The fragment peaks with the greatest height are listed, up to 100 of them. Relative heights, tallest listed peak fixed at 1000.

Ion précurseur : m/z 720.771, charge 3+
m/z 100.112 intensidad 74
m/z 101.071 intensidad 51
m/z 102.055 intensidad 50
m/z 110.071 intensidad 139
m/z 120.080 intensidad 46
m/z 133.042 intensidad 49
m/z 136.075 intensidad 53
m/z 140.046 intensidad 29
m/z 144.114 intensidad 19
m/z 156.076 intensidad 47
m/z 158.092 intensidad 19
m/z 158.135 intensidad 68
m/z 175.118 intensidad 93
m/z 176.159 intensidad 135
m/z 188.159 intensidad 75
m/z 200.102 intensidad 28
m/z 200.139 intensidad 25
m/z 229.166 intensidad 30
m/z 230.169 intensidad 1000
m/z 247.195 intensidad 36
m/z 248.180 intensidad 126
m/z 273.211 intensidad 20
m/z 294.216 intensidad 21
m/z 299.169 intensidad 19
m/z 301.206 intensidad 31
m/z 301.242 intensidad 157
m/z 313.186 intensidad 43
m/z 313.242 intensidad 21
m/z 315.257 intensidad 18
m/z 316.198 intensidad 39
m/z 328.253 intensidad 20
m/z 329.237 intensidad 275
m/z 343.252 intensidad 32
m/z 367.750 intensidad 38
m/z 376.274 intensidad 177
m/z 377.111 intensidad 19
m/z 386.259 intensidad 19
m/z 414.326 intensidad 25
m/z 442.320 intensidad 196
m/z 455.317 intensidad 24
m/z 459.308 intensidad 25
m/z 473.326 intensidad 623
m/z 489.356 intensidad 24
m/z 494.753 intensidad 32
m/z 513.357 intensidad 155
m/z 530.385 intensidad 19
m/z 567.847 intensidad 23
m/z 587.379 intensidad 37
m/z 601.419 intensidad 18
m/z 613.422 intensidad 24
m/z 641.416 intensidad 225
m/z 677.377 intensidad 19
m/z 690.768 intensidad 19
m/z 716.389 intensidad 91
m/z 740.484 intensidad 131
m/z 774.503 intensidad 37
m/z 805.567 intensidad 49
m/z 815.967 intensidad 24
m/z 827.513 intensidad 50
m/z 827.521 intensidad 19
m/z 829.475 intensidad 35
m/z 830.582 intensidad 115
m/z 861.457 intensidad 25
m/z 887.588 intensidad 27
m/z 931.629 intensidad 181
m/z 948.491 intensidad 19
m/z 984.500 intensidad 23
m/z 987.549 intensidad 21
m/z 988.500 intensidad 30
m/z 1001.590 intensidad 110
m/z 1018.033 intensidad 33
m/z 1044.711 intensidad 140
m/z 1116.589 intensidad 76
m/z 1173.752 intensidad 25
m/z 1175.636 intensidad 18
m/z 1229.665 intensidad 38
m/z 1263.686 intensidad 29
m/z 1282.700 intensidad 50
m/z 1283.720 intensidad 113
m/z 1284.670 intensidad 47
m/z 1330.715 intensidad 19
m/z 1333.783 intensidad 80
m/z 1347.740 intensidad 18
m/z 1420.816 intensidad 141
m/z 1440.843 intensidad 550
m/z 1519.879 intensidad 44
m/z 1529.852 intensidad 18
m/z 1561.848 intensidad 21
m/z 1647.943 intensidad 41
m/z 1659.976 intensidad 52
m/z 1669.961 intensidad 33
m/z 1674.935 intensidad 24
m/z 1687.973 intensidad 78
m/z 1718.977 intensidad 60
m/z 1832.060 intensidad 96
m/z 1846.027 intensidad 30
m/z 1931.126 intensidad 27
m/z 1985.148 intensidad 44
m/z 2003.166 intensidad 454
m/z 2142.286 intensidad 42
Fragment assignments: 101.071 Q immonium | 102.055 E immonium | 133.042 C(cam) immonium | 200.102 int(AQ) | 230.169 tag ion | 299.169 int(AQV) | 301.242 a1 | 313.186 int(LAQ) | 329.237 b1 | 376.274 y1 | 377.111 int(SC[Carbamidomethyl]E) | 414.326 a2 | 442.320 b2 | 455.317 y2-H2O | 459.308 int(TK[TMT6plex]) | 473.326 y2 | 513.357 b3 | 587.379 y6²⁺ | 613.422 a4 | 641.416 b4 | 740.484 b5 | 815.967 y10-NH3²⁺ | 827.521 b6 | 830.582 y3 | 931.629 y4 | 987.549 b7 | 1044.711 y5 | 1116.589 b8 | 1173.752 y6 | 1229.665 b9 | 1330.715 b10 | 1333.783 y7 | 1420.816 y8 | 1519.879 y9 | 1647.943 y10 | 1659.976 a11 | 1669.961 b11-H2O | 1687.973 b11 | 1718.977 y11 | 1832.060 y12
Assignment: [TMT6plex]-VLAQVSC[Carbamidomethyl]EITK[TMT6plex]PK[TMT6plex]
Certainty: very strong, 99%
Theoretical neutral mass: 2159.2956 Da
Backbone bonds with an ion: 12 of 12
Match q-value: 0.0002
Species: Nematostella vectensis
Precursor neutral mass: 2159.291 Da
Stretches of unproven order: none

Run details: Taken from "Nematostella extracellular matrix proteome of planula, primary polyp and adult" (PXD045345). This sample is of Nematostella vectensis origin. The sample: material: decellularized mesoglea (extracellular matrix). For digestion, trypsin was used. Which instrument? Q Exactive.